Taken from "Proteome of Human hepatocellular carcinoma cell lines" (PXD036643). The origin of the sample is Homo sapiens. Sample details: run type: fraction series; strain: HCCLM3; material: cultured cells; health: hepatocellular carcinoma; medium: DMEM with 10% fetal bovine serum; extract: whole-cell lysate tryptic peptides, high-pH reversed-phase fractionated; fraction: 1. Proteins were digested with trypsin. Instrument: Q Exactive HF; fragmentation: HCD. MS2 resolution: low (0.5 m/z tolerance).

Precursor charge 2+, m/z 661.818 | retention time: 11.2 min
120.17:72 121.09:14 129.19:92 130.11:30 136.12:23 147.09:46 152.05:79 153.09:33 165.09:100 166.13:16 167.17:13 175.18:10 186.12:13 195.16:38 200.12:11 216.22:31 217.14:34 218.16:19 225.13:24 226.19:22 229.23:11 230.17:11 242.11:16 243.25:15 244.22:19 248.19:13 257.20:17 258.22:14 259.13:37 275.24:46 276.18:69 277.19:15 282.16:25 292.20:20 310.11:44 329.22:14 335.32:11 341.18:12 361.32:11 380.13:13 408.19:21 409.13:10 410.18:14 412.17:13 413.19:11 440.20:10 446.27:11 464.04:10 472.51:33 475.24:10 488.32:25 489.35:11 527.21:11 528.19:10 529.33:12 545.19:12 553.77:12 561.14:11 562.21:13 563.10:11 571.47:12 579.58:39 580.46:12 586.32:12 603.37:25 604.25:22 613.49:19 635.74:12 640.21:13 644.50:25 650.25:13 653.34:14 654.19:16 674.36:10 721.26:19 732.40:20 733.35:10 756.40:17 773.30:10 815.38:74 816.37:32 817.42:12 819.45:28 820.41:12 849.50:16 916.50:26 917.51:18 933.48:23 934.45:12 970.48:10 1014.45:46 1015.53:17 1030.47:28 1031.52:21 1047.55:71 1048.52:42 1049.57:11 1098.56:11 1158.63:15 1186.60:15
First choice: FQNNSEDNVKK
Probability: 99%
Bonds covered: 8 of 10 | Protein: GRIP and coiled-coil domain-containing protein 2 (GCC2, Q8IWJ2) | Species: Homo sapiens | Neutral mass: 1321.621 Da
Peak labels: {"147.09": "y1", "275.24": "y2", "488.32": "y4", "603.37": "y5", "732.40": "y6", "819.45": "y7", "933.48": "y8", "1047.55": "y9", "276.18": "b2", "129.19": "y1-H2O", "257.20": "y2-H2O", "586.32": "y5-NH3", "916.50": "y8-NH3", "259.13": "b2-NH3", "248.19": "a2", "1030.47": "b9-H2O or y9-NH3", "1158.63": "b10-H2O or y10-NH3", "489.35": "y4 isotope", "733.35": "y6 isotope", "820.41": "y7 isotope", "917.51": "y8-NH3 isotope", "934.45": "y8 isotope"}